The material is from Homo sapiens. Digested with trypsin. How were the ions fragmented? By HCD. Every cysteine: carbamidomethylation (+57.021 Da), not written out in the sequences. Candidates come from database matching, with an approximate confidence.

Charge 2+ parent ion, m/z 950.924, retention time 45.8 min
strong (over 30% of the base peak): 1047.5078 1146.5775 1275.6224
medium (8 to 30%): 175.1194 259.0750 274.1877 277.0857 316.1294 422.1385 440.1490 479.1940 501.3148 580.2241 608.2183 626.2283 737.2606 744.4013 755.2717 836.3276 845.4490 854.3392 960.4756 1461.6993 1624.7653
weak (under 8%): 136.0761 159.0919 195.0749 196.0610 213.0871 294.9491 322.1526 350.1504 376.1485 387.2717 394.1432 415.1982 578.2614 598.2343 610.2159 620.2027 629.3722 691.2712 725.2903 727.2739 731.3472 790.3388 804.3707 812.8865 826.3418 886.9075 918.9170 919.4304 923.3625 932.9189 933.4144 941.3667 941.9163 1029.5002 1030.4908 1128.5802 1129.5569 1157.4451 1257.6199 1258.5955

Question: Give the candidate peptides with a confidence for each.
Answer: EM[Oxidation]YWEVSDTDQNLVR
P(correct): 0.99

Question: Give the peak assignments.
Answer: 136.08 is imm(Y), 159.09 is imm(W), 175.12 is y1, 213.09 is b2-64, 259.08 is b2-18, 274.19 is y2, 277.09 is b2, 316.13 is WE internal, 322.15 is YW-28 internal, 350.15 is YW internal, 376.15 is b3-64, 387.27 is y3, 415.20 is WEV internal, 422.14 is b3-18, 440.15 is b3, 479.19 is YWE internal, 501.31 is y4, 578.26 is YWEV internal, 598.23 is a4, 608.22 is b4-18, 626.23 is b4, 629.37 is y5, 691.27 is b5-64, 727.27 is a5, 731.35 is y12^2, 737.26 is b5-18, 744.40 is y6, 755.27 is b5, 790.34 is b6-64, 804.37 is y13-17^2, 812.89 is y13^2, 826.34 is a6, 836.33 is b6-18, 845.45 is y7, 854.34 is b6, 923.36 is b7-18, 941.37 is b7, 941.92 is precursor-18^2, 960.48 is y8, 1029.50 is y9-18, 1030.49 is y9-17, 1047.51 is y9, 1129.56 is y10-17, 1146.58 is y10, 1157.45 is b9, 1257.62 is y11-18, 1258.60 is y11-17, 1275.62 is y11, 1461.70 is y12, 1624.77 is y13